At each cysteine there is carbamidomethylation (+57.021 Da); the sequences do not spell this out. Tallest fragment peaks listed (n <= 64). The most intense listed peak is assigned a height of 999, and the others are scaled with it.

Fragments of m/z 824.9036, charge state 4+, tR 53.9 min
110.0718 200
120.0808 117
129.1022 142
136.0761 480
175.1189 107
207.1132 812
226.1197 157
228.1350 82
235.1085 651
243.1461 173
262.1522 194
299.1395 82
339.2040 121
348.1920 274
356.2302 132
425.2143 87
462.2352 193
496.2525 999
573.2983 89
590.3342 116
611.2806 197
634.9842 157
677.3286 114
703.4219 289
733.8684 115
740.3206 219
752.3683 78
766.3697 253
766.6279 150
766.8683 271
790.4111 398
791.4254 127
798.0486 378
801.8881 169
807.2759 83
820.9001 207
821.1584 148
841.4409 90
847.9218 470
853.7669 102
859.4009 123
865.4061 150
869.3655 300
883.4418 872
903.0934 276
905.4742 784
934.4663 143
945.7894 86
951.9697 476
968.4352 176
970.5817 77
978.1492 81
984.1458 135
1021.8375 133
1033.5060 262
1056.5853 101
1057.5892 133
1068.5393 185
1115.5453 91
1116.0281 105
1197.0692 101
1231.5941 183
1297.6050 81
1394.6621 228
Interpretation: SFLNKLSDYYYHADLLSRAAVEEDAYSR - secure
Formula: C148H218N38O48; Calculated mass: 3295.5786 Da; Share of listed intensity explained: 83%; Bonds covered: 22 of 27; From protein: Oxysterol-binding protein-related protein 5 (OSBPL5, Q9H0X9); Position in protein: 398-425; Species: Homo sapiens
Fragment matches: 110.0718 -> immonium H, 120.0808 -> immonium F, 136.0761 -> immonium Y, 175.1189 -> y1, 207.1132 -> a2, 228.1350 -> internal LN, 235.1085 -> b2, 243.1461 -> internal NK, 262.1522 -> y2, 348.1920 -> b3, 356.2302 -> internal LNK, 425.2143 -> y3, 462.2352 -> b4, 496.2525 -> y4, 573.2983 -> b5-NH3, 590.3342 -> b5, 611.2806 -> y5, 634.9842 -> y17 3+, 677.3286 -> y12 2+, 703.4219 -> b6, 733.8684 -> y13 2+, 740.3206 -> y6, 766.3697 -> b12 2+, 766.8683 -> b12 2+ isotope, 790.4111 -> y14 2+, 798.0486 -> y20 3+, 801.8881 -> b13 2+, 847.9218 -> y15 2+, 859.4009 -> b14 2+, 865.4061 -> y22 3+, 869.3655 -> y7, 883.4418 -> y16 2+, 903.0934 -> y23 3+, 905.4742 -> b8, 934.4663 -> b24 3+, 945.7894 -> y24 3+, 951.9697 -> y17 2+, 968.4352 -> y8, 1033.5060 -> y18 2+, 1068.5393 -> b9, 1231.5941 -> b10, 1297.6050 -> y22 2+, 1394.6621 -> b11

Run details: Organism(s): Homo sapiens. Digest: trypsin. Precursor fragmentation: HCD.